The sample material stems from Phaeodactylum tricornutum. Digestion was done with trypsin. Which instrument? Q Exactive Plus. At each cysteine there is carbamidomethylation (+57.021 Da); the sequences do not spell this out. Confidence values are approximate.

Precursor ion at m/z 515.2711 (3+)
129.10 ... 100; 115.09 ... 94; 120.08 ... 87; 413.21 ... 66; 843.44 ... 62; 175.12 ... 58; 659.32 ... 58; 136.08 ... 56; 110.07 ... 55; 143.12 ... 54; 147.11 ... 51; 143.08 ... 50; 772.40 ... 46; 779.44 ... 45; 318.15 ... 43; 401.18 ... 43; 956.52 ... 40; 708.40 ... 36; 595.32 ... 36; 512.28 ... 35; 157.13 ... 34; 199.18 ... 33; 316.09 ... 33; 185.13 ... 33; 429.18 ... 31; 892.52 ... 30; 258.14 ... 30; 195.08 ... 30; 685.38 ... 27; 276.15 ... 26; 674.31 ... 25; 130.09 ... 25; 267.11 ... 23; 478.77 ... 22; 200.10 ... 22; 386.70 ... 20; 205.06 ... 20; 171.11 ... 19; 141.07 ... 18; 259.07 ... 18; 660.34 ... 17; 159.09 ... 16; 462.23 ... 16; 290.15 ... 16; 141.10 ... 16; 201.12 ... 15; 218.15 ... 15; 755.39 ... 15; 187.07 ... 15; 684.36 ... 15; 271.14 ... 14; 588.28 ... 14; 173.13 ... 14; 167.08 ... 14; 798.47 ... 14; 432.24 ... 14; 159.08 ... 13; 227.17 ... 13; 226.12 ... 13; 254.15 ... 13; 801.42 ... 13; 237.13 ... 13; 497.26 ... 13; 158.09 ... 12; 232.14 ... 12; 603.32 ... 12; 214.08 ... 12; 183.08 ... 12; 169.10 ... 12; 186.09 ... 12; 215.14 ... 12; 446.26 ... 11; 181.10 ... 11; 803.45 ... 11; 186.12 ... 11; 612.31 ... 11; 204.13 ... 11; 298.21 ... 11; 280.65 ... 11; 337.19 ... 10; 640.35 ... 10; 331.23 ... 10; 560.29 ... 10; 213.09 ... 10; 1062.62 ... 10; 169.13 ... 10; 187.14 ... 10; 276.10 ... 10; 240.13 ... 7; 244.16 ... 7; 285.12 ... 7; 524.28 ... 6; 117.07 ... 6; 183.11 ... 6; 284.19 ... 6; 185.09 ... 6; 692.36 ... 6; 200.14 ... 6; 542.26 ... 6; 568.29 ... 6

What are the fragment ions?
* 147.11 = y1+ +K
* 276.15 = y2+ +E
* 413.21 = y3+ +H
* 512.28 = y4+ +V
* 659.32 = y5+ +M[Oxidation]
* 386.70 = y6++ +L
* 843.44 = y7+ +A
* 956.52 = y8+ +L
* 143.08 = b2+ +AA
* 271.14 = b3+ +Q
* 588.28 = b6+ +M[Oxidation]GI
* 772.40 = b8+ +LA
* 129.10 = y1-H2O+
* 130.09 = y1-NH3+
* 258.14 = y2-H2O+
* 595.32 = y5-CH4SO+
* 708.40 = y6-CH4SO+
* 779.44 = y7-CH4SO+
* 892.52 = y8-CH4SO+
* 1062.62 = y10-CH4SO+
* 692.36 = y12-H2O++
* 524.28 = b6-CH4SO+
* 115.09 = a2+
* 560.29 = a6+
* 284.19 = GIL internal
* 298.21 = ILA internal
* 318.15 = M[Oxidation]GI internal
* 110.07 = immonium H

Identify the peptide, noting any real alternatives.
AAQM[Oxidation]GILALM[Oxidation]VHEK
Confidence: almost certain, 99%

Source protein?
Fucoxanthin-chlorophyll a-c binding protein F, chloroplastic (FCPF, Q41094), residues 176 to 189 (not unique: other genes encoding it, 2).